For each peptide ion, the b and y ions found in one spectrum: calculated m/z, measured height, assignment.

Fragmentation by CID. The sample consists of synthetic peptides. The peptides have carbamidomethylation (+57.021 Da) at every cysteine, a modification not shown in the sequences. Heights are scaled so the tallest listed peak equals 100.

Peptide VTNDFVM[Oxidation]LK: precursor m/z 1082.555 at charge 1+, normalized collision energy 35
407.232 [48.0](y3) 430.193 [8.0](b4) 506.301 [28.0](y4) 577.262 [25.0](b5) 653.369 [100.0](y5) 676.330 [33.0](b6) 768.396 [19.0](y6) 823.365 [25.0](b7)
882.439 [28.0](y7) 936.450 [36.0](b8) 983.487 [11.0](y8)

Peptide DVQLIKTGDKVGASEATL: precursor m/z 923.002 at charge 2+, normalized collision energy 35
343.161 [61.0](b3) 438.245 [3.0](y9 2+) 456.245 [100.0](b4) 485.764 [1.0](b9 2+) 520.261 [4.0](y5) 524.269 [6.0](y11 2+) 569.329 [49.0](b5) 574.793 [2.0](y12 2+)
591.298 [3.0](y6) 627.856 [3.0](b12 2+) 638.841 [3.0](y13 2+) 648.320 [8.0](y7) 663.375 [2.0](b13 2+) 695.383 [3.0](y14 2+) 697.424 [3.0](b6) 706.891 [3.0](b14 2+)
747.388 [14.0](y8) 751.925 [11.0](y15 2+) 771.412 [18.0](b15 2+) 798.472 [56.0](b7) 806.931 [52.0](b16 2+) 815.954 [18.0](y16 2+) 855.493 [11.0](b8) 857.455 [74.0](b17 2+)
865.488 [55.0](y17 2+) 875.483 [54.0](y9) 970.520 [50.0](b9) 990.510 [13.0](y10) 1047.532 [48.0](y11) 1098.615 [20.0](b10) 1148.579 [89.0](y12) 1197.684 [42.0](b11)
1254.705 [10.0](b12) 1276.674 [80.0](y13) 1325.742 [26.0](b13) 1389.758 [24.0](y14) 1412.774 [6.0](b14) 1502.842 [7.0](y15) 1541.817 [2.0](b15) 1612.854 [2.0](b16)

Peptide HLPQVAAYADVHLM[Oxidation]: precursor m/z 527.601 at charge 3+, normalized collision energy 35
166.053 [1.0](y1) 174.605 [6.0](b3 2+) 238.634 [4.0](b4 2+) 251.150 [3.0](b2) 258.136 [3.0](y4 2+) 279.137 [6.0](y2) 288.169 [19.0](b5 2+) 315.649 [3.0](y5 2+)
323.687 [65.0](b6 2+) 348.203 [1.0](b3) 351.168 [16.0](y6 2+) 359.206 [38.0](b7 2+) 416.196 [19.0](y3) 432.700 [57.0](y7 2+) 440.737 [50.0](b8 2+) 468.218 [100.0](y8 2+)
476.262 [65.0](b4) 503.737 [23.0](y9 2+) 515.265 [33.0](y4) 533.769 [3.0](b10 2+) 553.271 [5.0](y10 2+) 575.330 [30.0](b5) 583.304 [30.0](b11 2+) 617.300 [1.0](y11 2+)
630.292 [38.0](y5) 646.367 [32.0](b6) 651.833 [20.0](b12 2+) 665.827 [7.0](y12 2+) 701.329 [66.0](y6) 708.375 [18.0](b13 2+) 717.404 [49.0](b7) 722.369 [2.0](y13 2+)
864.392 [44.0](y7) 880.468 [5.0](b8) 935.429 [26.0](y8) 1006.466 [2.0](y9) 1066.532 [2.0](b10)

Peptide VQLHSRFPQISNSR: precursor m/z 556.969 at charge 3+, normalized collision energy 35
228.134 [12.0](b2) 341.218 [5.0](b3) 361.209 [3.0](b6 2+) 401.214 [6.0](y7 2+) 434.743 [5.0](b7 2+) 463.226 [5.0](y4) 474.749 [2.0](y8 2+) 478.277 [4.0](b4)
483.269 [2.0](b8 2+) 547.299 [15.0](b9 2+) 576.310 [6.0](y5) 596.315 [30.0](y10 2+) 603.841 [4.0](b10 2+) 647.357 [1.0](b11 2+) 664.845 [65.0](y11 2+) 704.369 [5.0](y6)
721.410 [100.0](b6) 747.894 [2.0](b13 2+) 785.416 [3.0](y13 2+) 801.421 [5.0](y7) 868.479 [4.0](b7) 948.490 [1.0](y8)